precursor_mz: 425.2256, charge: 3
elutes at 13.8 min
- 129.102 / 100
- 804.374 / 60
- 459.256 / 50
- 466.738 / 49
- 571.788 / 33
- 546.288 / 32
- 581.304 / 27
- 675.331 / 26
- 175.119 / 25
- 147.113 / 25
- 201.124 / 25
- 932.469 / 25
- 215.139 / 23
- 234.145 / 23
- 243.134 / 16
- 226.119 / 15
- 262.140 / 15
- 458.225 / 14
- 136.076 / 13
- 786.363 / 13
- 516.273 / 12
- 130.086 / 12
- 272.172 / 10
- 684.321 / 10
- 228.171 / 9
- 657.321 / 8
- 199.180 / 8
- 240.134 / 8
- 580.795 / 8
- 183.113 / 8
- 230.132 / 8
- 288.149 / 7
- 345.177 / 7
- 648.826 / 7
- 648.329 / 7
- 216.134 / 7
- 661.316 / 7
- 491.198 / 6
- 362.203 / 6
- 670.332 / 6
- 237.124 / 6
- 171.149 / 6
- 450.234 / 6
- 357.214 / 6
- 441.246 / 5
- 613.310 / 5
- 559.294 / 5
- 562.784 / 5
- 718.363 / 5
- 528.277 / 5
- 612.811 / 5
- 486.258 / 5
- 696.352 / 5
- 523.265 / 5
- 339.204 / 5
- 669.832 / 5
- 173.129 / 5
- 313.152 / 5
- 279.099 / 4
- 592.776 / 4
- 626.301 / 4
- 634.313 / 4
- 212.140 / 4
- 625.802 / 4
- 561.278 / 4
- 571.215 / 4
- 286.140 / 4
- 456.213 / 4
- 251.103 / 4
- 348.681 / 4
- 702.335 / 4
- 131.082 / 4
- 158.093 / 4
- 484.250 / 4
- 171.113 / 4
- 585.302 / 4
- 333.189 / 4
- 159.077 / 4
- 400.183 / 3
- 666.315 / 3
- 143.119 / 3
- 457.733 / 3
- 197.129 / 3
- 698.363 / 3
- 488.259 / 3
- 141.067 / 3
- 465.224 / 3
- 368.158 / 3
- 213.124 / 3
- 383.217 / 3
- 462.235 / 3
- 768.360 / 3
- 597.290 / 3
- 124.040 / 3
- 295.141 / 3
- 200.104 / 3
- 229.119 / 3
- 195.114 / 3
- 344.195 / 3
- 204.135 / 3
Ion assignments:
129.102 → y1-H2O
130.086 → y1-NH3
147.113 → y1
201.124 → internal EV-CO
215.139 → a2
216.134 → y2-H2O
226.119 → internal PQ
228.171 → internal VK
229.119 → internal EV
230.132 → y4++
234.145 → y2
243.134 → b2
295.141 → internal SPQ-H2O
313.152 → internal SPQ
339.204 → internal EVK-H2O
344.195 → y3-H2O
345.177 → y3-NH3
357.214 → internal EVK
362.203 → y3
400.183 → internal SPQS
441.246 → y4-H2O
457.733 → y8-H2O++
458.225 → y8-NH3++
459.256 → y4
466.738 → y8++
486.258 → internal EVKE
516.273 → y9++
528.277 → y5-H2O
546.288 → y5
571.788 → y10-H2O++
580.795 → y10++
657.321 → y6-H2O
675.331 → y6
786.363 → y7-H2O
804.374 → y7
932.469 → y8
Best candidate: IEVKEESPQSK
Confidence in the match: secure
Mods: none; Chemical formula: C54H92N14O21; Monoisotopic mass: 1272.6561 Da; Cleavages seen: 10 of 10; Organism: Homo sapiens; Measured neutral mass: 1272.655 Da; Stretches of unproven order: none

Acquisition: Organism of origin: Homo sapiens. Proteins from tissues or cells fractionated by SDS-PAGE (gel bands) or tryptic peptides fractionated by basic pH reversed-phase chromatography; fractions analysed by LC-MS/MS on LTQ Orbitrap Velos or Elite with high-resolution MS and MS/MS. enzyme=trypsin. Fragmentation used: HCD.